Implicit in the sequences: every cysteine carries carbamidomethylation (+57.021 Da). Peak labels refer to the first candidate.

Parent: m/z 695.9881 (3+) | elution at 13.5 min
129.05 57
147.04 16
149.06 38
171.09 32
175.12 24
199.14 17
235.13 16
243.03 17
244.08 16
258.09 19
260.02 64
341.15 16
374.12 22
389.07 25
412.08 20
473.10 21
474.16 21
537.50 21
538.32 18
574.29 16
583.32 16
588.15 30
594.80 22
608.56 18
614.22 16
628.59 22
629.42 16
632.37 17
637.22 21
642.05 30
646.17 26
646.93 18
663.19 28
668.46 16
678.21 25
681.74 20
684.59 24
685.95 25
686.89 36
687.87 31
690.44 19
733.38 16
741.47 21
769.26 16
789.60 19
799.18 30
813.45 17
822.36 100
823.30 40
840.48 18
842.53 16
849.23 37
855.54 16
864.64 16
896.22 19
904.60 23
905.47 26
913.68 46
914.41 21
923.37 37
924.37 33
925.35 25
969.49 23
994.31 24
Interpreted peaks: 175.12 (y1), 243.03 (b2-NH3), 260.02 (b2), 374.12 (y3), 389.07 (b3), 473.10 (b4-NH3), 588.15 (y5 or b5-NH3), 741.47 (y13 2+), 799.18 (y14 2+), 822.36 (y7), 823.30 (y7 M+1), 849.23 (y15 2+), 913.68 (y16 2+), 923.37 (y8), 994.31 (y9)
First choice: MQETDTEQEATPHTIQAR
Confidence: secure
Also possible: none
Modifications: none; Molecular formula: C84H136N26O34S; Explained intensity: 33%; Protein match: Protein Notchless (Nle, Q9VPR4); Observed mass: 2084.942 Da; Stretches of unproven order: M1-Q2, T6-E9, P12-I15, Q16-A17

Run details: Species listed for the study: Drosophila melanogaster and Homo sapiens. Experimental condition: strain: S2. Digestion of the proteins employed trypsin. The experiment used Orbitrap Fusion as its mass spectrometer. Fragment m/z values are accurate only to about 0.5.